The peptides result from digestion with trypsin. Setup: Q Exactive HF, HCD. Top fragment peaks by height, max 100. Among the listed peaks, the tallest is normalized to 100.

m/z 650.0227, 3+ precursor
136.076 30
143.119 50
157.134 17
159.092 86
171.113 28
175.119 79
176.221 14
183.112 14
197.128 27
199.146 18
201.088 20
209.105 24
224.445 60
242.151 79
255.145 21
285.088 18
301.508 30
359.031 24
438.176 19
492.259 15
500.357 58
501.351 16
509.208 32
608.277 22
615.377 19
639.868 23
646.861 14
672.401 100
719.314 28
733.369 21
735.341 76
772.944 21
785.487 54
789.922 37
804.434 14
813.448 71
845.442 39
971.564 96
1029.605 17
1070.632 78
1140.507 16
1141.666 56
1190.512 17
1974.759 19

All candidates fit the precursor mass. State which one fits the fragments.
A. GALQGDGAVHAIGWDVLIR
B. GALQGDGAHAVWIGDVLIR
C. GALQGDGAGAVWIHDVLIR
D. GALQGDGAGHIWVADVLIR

It's B: GALQGDGAHAVWIGDVLIR. b and y ions matched: 7 for A, 11 for B, 6 for C and 8 for D.

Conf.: 99%
Ions assigned: y6+ 672.401 | y8+ 971.564 | imm(W) 159.092 | b3+ 242.151 | y1+ 175.119 | y9+ 1070.632 | y4+ 500.357 | y10+ 1141.666 | y7+ 785.487 | AV-CO internal 143.119 | y16-NH3++ 845.442 | y15++ 789.922 | AV internal 171.113 | AH internal 209.105 | y11++ 639.868 | y5+ 615.377